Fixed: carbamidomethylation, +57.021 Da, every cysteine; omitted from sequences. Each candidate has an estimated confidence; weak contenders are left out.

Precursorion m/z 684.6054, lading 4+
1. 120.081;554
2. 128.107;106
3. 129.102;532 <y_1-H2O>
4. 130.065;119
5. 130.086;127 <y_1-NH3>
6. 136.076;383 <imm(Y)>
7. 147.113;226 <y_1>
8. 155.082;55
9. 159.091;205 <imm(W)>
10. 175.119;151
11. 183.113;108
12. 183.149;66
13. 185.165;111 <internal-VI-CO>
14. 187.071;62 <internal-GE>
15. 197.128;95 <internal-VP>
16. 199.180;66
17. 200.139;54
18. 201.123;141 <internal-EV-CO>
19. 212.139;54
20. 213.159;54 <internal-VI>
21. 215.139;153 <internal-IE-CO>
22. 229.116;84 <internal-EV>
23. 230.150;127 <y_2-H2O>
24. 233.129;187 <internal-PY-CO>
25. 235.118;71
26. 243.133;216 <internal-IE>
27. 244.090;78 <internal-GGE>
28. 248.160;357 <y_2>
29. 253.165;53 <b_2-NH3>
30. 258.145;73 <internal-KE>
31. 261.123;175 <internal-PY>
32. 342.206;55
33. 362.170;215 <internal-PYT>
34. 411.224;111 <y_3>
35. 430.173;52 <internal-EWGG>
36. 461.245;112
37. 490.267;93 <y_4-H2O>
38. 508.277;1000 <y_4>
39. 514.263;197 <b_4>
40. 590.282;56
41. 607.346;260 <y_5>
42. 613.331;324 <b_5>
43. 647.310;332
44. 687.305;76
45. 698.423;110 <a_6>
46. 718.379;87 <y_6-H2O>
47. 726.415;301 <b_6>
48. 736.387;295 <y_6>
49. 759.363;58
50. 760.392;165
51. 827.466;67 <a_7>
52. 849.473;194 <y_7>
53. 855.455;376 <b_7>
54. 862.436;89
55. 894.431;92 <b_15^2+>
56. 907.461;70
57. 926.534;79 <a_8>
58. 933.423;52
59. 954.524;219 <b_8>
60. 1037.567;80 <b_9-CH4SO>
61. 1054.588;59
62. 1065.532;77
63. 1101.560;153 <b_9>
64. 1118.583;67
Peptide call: IRDEVIEVM[+15.9949]KEWGGEVIEVPYTK
Certainty: 99%
Modifications: oxidation on M9
Theoretical neutral mass: 2734.3888 Da
Backbone bonds with an ion: 14 of 22
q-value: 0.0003
Organism: Treponema denticola
Observed mass: 2734.392 Da
Residues the ladder does not order: I1-E4, K10-E15

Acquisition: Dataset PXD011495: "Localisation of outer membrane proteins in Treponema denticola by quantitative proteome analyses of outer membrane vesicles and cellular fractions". Biological source: Treponema denticola ATCC 35405. Sample details: strain: ATCC 35405. Digestion was done with trypsin. Tandem mass spectra were obtained on Q Exactive.